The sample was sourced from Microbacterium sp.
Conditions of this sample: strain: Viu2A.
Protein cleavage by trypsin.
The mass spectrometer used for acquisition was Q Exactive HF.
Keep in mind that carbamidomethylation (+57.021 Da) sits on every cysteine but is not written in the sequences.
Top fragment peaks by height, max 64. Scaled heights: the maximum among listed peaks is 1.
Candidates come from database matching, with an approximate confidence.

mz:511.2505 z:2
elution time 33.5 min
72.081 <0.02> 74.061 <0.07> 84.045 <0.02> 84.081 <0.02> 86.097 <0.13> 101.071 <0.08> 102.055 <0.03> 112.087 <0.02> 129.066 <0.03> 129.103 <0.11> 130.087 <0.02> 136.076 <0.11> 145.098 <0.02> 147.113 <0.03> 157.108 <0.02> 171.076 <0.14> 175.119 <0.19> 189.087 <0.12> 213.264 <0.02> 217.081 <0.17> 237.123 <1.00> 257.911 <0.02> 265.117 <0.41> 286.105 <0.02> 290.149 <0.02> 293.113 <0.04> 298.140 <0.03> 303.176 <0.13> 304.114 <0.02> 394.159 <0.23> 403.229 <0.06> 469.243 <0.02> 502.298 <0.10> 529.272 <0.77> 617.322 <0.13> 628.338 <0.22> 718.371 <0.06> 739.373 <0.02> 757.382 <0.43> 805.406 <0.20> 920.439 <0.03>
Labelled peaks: 175.119 (y1 +R) | 303.176 (y3 +AG) | 529.272 (y5 +PE) | 628.338 (y6 +V) | 757.382 (y7 +E) | 920.439 (y8 +Y) | 265.117 (b2 +TY) | 394.159 (b3 +E) | 157.108 (y1-H2O) | 739.373 (y7-H2O) | 74.061 (a1) | 237.123 (a2) | 101.071 (int. AG-CO) | 129.066 (int. AG) | 293.113 (int. YE) | 298.140 (int. PEA) | 72.081 (immonium V) | 84.045 (immonium E-H2O) | 102.055 (immonium E) | 112.087 (immonium R-NH3) | 136.076 (immonium Y)
Top hit: TYEVPEAGR
Confidence: 99%
Close rivals: -
Modified residues: none
Chemical formula: C44H68N12O16
Mass error: -1.2 ppm
Matched intensity: 73%
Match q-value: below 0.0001
Order taken from the database: P5-E6, A7-G8